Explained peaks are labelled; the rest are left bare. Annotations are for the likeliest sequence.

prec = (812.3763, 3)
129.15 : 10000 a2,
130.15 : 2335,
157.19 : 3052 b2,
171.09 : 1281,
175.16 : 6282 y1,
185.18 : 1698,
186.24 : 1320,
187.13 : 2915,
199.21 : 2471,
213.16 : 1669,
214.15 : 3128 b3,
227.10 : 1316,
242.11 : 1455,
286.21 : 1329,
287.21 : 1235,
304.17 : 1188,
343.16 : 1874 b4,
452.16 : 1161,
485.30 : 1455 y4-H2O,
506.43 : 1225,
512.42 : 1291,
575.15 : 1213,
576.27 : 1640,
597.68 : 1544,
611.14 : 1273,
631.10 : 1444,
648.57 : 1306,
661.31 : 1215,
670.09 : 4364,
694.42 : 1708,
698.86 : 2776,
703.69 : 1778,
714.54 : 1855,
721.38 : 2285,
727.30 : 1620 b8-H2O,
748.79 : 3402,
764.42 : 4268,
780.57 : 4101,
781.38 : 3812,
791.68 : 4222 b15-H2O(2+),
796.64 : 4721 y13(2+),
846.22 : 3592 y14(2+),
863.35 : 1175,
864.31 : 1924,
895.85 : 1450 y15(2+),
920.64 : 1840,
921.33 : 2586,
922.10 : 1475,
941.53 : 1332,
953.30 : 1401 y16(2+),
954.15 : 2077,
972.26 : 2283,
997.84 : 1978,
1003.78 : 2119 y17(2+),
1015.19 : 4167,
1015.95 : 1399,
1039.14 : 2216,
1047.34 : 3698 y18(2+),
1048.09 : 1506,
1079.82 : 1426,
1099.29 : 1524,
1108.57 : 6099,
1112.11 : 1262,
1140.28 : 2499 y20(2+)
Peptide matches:
#1 GVGESTDVVSKEM(ox)YTFADRGDR - probable
Calculated mass: 2434.1071 Da
Protein match: Histidine--tRNA ligase (hisS, A0QWK7)
Location: 60-81
Taxon: Mycolicibacterium smegmatis
Order taken from the database: G1-V2, S10-D21

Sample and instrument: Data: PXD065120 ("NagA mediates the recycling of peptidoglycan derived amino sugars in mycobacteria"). The sample material stems from Mycolicibacterium smegmatis. Cells grown in 7H9 to OD600 0.8, lysed by lysozyme, bead-beating and sonication; proteins run briefly on SDS-PAGE, in-gel trypsin digestion; nanoLC on Orbitrap Fusion, HCD, label-free. Experimental condition: material: whole cells; medium: Middlebrook 7H9; time: mid-exponential phase (OD600 0.8); genotype: wild type. The peptides result from digestion with trypsin. Which instrument? Orbitrap Fusion. Low-resolution MS/MS; allow 0.5 m/z on fragment masses.